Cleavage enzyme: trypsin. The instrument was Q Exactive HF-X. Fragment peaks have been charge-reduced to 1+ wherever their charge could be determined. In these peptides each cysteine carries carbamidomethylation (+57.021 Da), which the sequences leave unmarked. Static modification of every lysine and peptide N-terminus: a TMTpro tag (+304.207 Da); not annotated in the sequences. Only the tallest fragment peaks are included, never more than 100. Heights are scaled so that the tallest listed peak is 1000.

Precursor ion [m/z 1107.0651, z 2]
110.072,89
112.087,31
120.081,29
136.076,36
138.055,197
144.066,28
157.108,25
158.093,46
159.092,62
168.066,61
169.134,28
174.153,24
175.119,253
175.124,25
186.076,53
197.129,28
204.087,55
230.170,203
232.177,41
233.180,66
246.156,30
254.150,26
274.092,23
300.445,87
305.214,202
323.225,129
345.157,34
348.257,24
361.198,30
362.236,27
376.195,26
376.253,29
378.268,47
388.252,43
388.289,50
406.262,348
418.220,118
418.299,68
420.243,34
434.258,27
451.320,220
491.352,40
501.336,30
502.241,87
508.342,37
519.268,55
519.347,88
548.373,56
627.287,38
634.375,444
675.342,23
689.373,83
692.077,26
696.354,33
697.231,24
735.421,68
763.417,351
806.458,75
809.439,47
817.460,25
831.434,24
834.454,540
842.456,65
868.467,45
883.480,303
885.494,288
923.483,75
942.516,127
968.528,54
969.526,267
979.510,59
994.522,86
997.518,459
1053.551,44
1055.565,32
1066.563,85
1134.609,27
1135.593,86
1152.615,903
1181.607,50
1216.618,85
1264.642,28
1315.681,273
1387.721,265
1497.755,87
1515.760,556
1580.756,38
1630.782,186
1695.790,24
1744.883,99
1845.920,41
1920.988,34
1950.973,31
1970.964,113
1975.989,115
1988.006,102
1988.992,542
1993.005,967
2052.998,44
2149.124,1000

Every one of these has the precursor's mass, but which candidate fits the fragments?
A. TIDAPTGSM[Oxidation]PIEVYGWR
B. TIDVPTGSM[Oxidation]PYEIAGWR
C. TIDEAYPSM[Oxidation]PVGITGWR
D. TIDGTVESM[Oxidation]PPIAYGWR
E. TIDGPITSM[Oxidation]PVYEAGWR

Option C: TIDEAYPSM[Oxidation]PVGITGWR. How many b and y ions does each candidate match? 6 for A, 6 for B, 14 for C, 6 for D and 6 for E.

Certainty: almost certain
Peak assignments:
112.087 immonium R-NH3
136.076 immonium Y
157.108 y1-H2O
158.093 y1-NH3
159.092 immonium W
175.119 y1
254.150 internal PVG
305.214 tag ion
345.157 internal TGW
361.198 y2
378.268 a1
406.262 b1
418.220 y3
491.352 a2
501.336 b2-H2O
502.241 y4-NH3
519.268 y4
519.347 b2
634.375 b3
689.373 y6
735.421 a4
763.417 b4
806.458 a5
834.454 b5
868.467 y8-NH3
885.494 y8
968.528 y9-CH4SO
969.526 a6
979.510 b6-H2O
997.518 b6
1055.565 y10-CH4SO
1152.615 y11-CH4SO
1181.607 b8
1216.618 y11
1264.642 b9-CH4SO
1315.681 y12-CH4SO
1515.760 y14-CH4SO
1630.782 y15-CH4SO